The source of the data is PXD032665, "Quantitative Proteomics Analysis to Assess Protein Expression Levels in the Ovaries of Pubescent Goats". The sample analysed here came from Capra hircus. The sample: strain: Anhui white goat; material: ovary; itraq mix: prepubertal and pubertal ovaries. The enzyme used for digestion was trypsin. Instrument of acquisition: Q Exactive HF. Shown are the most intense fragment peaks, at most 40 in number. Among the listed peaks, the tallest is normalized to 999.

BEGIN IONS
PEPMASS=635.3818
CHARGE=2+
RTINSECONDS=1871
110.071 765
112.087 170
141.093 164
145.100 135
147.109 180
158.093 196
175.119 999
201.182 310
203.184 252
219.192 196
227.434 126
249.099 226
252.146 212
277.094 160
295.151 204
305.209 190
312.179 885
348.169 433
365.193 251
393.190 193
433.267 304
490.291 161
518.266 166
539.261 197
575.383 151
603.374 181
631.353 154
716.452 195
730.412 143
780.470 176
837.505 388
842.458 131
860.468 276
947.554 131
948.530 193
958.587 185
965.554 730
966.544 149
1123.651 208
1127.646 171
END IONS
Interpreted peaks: imm H (110.071) | imm R-NH3 (112.087) | y1-NH3 (158.093) | y1 (175.119) | y2-NH3 (295.151) | cleaved tag (305.209) | y2 (312.179) | b1 (433.267) | b2 (490.291) | a3 (575.383) | b3 (603.374) | b4 (716.452) | y6 (780.470) | y7 (837.505) | b6 (958.587)
Plausible peptides:
#1 [+304.2054]-QGILLEHR	confident
Mods: an iTRAQ 8-plex tag on the N-terminus
Theoretical neutral mass: 1268.7508 Da
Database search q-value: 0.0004
Order not fixed by the main ion series: L5-E6